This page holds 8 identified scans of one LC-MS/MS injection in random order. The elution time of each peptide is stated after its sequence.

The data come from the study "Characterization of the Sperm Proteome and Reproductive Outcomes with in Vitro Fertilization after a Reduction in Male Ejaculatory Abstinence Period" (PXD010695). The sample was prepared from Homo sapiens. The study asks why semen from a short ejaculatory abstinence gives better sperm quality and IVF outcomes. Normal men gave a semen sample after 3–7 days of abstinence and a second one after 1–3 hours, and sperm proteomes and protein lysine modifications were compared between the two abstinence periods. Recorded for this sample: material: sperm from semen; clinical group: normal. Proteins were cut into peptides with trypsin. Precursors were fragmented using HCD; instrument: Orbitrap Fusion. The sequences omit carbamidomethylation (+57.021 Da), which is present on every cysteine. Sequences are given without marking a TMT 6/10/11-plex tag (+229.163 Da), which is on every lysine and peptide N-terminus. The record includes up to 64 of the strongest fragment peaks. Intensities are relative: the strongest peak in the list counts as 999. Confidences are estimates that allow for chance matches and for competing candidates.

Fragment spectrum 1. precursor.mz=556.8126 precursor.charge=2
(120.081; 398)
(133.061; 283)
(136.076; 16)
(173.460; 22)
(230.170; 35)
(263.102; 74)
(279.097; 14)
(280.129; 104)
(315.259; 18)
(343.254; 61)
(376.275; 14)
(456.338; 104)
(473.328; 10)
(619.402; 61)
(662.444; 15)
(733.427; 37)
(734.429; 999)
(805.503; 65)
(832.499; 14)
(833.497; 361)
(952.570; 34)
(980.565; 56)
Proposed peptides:
* LLYDVFN - 0.99
Marked peaks:
734.429: b4
120.081: Imm-F
833.497: b5
133.061: y1
280.129: y2
456.338: b2
263.102: y2-NH3
805.503: a5
343.254: b1
619.402: b3
980.565: b6
230.170: intact tag
952.570: a6
315.259: a1
136.076: Imm-Y
279.097: int(YD)
Elution time: 36.1 minutes

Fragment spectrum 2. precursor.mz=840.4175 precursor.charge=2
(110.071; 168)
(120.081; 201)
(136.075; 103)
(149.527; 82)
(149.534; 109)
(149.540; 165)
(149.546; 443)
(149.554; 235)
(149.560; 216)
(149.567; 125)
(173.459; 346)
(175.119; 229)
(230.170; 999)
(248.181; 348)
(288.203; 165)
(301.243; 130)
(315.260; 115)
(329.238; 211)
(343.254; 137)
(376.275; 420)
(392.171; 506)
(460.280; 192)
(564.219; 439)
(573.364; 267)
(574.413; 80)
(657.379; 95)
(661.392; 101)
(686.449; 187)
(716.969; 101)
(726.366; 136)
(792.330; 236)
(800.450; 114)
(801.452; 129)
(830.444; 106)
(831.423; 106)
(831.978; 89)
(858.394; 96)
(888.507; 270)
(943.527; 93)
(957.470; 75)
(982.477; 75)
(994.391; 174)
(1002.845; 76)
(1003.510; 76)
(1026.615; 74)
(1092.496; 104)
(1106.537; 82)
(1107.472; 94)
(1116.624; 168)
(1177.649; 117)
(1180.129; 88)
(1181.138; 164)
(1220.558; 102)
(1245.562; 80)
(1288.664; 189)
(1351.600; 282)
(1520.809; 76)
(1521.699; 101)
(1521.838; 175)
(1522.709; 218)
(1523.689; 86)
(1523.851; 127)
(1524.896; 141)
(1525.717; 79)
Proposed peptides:
* VMLISDIDGDGCR - 0.99
Marked peaks:
230.170: intact tag
392.171: y3
564.219: y5
1351.600: y12
888.507: b6
573.364: b3
792.330: y7
175.119: y1
329.238: b1
460.280: b2
1288.664: b10
686.449: b4
994.391: y9
1116.624: b8
301.243: a1
1220.558: y11
1107.472: y10
Elution time: 29.0 minutes

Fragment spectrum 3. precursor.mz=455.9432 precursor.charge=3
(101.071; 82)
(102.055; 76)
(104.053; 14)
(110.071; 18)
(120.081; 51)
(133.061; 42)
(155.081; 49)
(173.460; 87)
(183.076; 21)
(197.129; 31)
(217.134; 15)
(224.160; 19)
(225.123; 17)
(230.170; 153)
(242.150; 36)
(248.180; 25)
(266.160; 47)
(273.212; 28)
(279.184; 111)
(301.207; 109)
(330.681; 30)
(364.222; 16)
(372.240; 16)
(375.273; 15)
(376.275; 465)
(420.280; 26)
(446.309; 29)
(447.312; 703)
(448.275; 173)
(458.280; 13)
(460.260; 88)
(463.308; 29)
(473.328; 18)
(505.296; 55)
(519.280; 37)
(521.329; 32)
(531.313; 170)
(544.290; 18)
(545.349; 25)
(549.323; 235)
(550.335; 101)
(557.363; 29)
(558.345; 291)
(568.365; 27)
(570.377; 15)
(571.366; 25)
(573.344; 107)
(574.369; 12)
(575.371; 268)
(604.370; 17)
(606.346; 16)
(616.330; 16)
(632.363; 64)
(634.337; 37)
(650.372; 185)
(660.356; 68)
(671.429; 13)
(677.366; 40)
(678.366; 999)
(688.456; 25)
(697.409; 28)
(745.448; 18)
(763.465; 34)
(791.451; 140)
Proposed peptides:
* AFTELQAK - 0.99
Marked peaks:
678.366: b4
447.312: y2
376.275: y1
558.345: y3-NH3
575.371: y3
549.323: b3
650.372: a4
448.275: b2
531.313: b3-H2O
230.170: intact tag
791.451: b5
301.207: b1
101.071: Imm-Q
102.055: Imm-E
660.356: b4-H2O
120.081: Imm-F
242.150: int(LQ)
521.329: a3
557.363: y3-H2O
273.212: a1
420.280: a2
688.456: y4
224.160: y2 2+
671.429: y4-NH3
Elution time: 23.3 minutes

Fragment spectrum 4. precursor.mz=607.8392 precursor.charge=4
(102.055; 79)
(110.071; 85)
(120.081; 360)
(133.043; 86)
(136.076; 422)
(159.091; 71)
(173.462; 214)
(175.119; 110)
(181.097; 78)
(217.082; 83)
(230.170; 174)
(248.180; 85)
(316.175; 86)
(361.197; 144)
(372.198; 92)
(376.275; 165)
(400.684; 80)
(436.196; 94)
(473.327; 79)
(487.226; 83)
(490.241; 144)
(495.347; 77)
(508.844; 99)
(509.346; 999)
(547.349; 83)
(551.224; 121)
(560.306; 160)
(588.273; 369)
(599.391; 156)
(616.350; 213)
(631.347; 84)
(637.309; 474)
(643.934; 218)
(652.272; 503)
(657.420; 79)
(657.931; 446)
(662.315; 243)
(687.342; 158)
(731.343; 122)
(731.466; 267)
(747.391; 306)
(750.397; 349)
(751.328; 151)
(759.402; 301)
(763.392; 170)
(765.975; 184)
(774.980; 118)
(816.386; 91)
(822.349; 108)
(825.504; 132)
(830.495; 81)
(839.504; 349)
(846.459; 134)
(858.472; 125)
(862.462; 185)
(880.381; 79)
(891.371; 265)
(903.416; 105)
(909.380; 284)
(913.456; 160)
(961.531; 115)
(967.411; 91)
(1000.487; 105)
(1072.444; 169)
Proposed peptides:
* GLFIKPTVFSEVTDNM[Oxidation]R - 0.99
Marked peaks:
509.346: b5 2+
652.272: y5
657.931: b8 2+
588.273: y5-CH4SO
120.081: Imm-F
839.504: b11 2+
731.466: b9 2+
765.975: b10-H2O 2+
230.170: intact tag
687.342: y6-CH4SO
599.391: b7-H2O 2+
551.224: y4
774.980: b10 2+
175.119: y1
903.416: y8-CH4SO
436.196: y3
372.198: y3-CH4SO
816.386: y7-CH4SO
967.411: y8
547.349: b3
487.226: y4-CH4SO
830.495: b11-H2O 2+
880.381: y7
102.055: Imm-E
Probable second peptide in the scan: AMGAAQVVVTDLSATR [z=3] - b4 560.306, b5 631.347, b6 759.402, y7 763.392, b7 858.472, y8 862.462, y9 961.531
Elution time: 30.5 minutes

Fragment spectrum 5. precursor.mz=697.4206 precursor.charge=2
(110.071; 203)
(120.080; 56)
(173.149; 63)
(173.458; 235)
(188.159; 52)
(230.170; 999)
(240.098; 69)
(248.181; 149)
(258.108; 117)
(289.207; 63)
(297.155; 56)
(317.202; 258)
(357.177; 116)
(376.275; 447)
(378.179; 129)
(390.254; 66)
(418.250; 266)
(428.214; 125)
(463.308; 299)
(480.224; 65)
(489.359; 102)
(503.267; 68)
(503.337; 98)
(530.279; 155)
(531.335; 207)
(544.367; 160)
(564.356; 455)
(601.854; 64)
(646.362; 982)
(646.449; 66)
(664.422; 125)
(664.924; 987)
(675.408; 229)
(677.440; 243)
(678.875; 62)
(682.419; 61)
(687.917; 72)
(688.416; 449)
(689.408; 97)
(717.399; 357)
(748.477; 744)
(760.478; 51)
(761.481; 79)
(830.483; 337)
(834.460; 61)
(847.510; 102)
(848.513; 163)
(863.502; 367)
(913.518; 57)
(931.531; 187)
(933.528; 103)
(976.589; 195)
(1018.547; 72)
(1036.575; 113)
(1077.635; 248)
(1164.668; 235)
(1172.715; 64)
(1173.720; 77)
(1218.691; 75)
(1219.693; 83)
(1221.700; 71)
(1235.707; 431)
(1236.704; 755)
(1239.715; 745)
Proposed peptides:
* STIDALTSK - 0.99
Marked peaks:
230.170: intact tag
646.362: b4
748.477: y5
564.356: y3
688.416: p-H2O 2+
376.275: y1
863.502: y6
717.399: b5
830.483: b6
463.308: y2
418.250: b2
317.202: b1
1077.635: y8
677.440: y4
531.335: b3
976.589: y7
931.531: b7
503.337: a3
689.408: a5
390.254: a2
289.207: a1
913.518: b7-H2O
Elution time: 23.0 minutes

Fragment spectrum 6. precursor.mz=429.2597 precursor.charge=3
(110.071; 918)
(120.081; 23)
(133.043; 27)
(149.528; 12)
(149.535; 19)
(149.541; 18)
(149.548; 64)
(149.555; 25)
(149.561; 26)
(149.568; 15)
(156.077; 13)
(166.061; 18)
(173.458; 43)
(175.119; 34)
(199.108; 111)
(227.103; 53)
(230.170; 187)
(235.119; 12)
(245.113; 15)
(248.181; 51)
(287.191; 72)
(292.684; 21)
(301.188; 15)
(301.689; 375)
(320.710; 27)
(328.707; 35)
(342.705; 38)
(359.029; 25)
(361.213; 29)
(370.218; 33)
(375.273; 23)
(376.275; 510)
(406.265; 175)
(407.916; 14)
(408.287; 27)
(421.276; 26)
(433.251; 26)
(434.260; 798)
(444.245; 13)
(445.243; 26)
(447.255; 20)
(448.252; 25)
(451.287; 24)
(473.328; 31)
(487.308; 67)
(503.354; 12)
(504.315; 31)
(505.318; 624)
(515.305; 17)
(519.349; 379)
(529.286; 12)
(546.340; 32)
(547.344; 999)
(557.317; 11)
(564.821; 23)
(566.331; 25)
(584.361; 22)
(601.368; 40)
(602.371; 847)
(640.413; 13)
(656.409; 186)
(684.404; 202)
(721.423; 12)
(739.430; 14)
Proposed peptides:
* GFIHPEK - 0.99
Marked peaks:
547.344: b3
110.071: Imm-H
602.371: y3
434.260: b2
505.318: y2
376.275: y1
519.349: a3
301.689: y3 2+
684.404: b4
230.170: intact tag
656.409: a4
406.265: a2
199.108: int(PE-CO)
287.191: b1
487.308: y2-H2O
227.103: int(PE)
342.705: b4 2+
370.218: y4 2+
361.213: y4-H2O 2+
120.081: Imm-F
584.361: y3-H2O
292.684: y3-H2O 2+
739.430: y4
235.119: int(HP)
721.423: y4-H2O
Elution time: 17.7 minutes

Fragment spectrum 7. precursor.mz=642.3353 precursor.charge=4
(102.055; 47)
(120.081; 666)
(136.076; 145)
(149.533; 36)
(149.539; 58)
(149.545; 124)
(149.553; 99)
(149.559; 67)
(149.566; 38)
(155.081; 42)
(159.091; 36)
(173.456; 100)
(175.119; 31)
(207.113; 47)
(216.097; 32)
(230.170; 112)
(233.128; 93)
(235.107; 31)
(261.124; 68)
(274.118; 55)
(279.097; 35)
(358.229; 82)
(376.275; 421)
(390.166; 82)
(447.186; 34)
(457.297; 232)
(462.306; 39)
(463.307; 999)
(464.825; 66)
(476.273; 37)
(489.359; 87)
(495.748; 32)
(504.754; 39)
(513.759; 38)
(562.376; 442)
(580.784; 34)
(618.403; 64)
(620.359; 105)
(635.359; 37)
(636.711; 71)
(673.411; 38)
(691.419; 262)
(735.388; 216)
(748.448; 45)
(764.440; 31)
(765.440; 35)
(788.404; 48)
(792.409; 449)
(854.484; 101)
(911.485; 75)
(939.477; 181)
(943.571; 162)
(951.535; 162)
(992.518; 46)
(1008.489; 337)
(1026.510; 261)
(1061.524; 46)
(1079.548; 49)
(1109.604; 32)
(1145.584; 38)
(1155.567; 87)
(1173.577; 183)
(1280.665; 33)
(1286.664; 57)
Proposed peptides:
* QVYDGFSFIGNTGPYEVSK - 0.99
Marked peaks:
463.307: y2
120.081: Imm-F
792.409: b5
562.376: y3
376.275: y1
691.419: y4
1026.510: b7
457.297: b2
735.388: b4
1173.577: b8
939.477: b6
951.535: y6
136.076: Imm-Y
230.170: intact tag
620.359: b3
854.484: y5
233.128: int(PY-CO)
1155.567: b8-H2O
358.229: b1
390.166: int(PYE)
911.485: a6
261.124: int(PY)
1286.664: b9
102.055: Imm-E
207.113: int(FS-CO)
155.081: int(GP)
673.411: y4-H2O
1145.584: a8
476.273: y6 2+
279.097: int(YD)
447.186: int(GPYE)
1280.665: y10
216.097: int(NT)
1109.604: y8
235.107: int(FS)
Elution time: 32.2 minutes

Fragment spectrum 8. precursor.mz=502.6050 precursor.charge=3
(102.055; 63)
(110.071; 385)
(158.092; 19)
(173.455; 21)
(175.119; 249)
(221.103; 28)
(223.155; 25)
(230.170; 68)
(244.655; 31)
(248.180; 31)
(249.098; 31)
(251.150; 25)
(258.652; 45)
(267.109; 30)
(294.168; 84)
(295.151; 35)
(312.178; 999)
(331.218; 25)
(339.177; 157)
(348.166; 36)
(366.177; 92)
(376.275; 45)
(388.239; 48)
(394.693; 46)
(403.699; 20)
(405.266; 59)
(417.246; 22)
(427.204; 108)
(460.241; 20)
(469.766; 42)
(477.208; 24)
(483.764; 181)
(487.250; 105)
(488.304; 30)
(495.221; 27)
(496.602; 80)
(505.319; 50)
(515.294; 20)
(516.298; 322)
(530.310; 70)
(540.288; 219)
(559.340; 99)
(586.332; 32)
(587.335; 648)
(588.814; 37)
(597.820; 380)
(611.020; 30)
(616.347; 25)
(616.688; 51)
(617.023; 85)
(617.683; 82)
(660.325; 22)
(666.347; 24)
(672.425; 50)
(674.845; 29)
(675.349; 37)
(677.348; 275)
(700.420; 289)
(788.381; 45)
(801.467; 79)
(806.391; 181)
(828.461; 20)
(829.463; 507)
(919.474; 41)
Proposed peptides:
* TGQALEHLDHR - 0.99
Marked peaks:
312.178: y2
587.335: b4
829.463: b6
110.071: Imm-H
597.820: b9 2+
516.298: b3
700.420: b5
677.348: y5
175.119: y1
540.288: y4
806.391: y6
483.764: b7 2+
339.177: y5 2+
427.204: y3
487.250: y8-NH3 2+
559.340: a4
366.177: int(HLD)
294.168: y2-H2O
496.602: p-H2O 3+
801.467: a6
230.170: intact tag
102.055: Imm-E
672.425: a5
388.239: b2
394.693: y6-H2O 2+
788.381: y6-H2O
919.474: y7
588.814: b9-H2O 2+
295.151: y2-NH3
249.098: int(EH-H2O)
267.109: int(EH)
488.304: a3
495.221: int(EHLD)
251.150: int(HL)
331.218: b1
223.155: int(HL-CO)
666.347: b10 2+
660.325: y5-NH3
403.699: y6 2+
460.241: y7 2+
158.092: y1-NH3
Elution time: 14.3 minutes